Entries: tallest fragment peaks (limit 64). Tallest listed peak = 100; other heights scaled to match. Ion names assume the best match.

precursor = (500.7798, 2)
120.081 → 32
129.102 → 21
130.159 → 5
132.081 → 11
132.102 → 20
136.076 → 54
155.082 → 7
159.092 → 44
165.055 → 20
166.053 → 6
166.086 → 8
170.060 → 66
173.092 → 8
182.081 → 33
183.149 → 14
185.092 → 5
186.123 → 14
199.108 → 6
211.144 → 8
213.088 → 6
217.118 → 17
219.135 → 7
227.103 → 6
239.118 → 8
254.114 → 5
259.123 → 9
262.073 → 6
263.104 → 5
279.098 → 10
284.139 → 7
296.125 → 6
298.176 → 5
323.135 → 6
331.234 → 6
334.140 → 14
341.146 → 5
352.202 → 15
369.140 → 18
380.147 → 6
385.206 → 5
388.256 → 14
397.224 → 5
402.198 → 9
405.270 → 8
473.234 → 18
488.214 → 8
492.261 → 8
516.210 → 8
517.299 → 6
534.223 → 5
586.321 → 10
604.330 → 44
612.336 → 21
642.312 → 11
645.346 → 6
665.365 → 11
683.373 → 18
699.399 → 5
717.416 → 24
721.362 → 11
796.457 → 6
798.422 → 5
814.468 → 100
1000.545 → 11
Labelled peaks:
  132.102 y1
  159.092 W immonium
  284.139 b2
  298.176 internal PLS
  331.234 y3
  388.256 y4
  397.224 b3
  402.198 internal SEGK
  492.261 parent-NH3++
  517.299 y5
  586.321 y6-H2O
  604.330 y6
  612.336 internal PLSEGK
  699.399 y7-H2O
  717.416 y7
  796.457 y8-H2O
  798.422 b7
  814.468 y8
  1000.545 parent
Likeliest peptide: WPLSEGKAL
Posterior probability: 99%
Other possibilities: none in contention
Theoretical neutral mass: 999.5389 Da | Precursor mass error: +6.1 ppm | Bond coverage: 8 of 8 | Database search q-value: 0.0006 | Taxon: Homo sapiens | Residues whose order the peaks leave open: none

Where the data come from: The sample is from Homo sapiens. Sample details: strain: C1R.B*35:01; material: B-lymphoblastoid cells; genotype: transfected with HLA-B*35:01; treatment: uninfected; extract: HLA class I peptides immunopurified with W6/32 antibody; fraction: pool 3. Protease treatment was omitted before the peptides were measured. The instrument in this experiment was Q Exactive.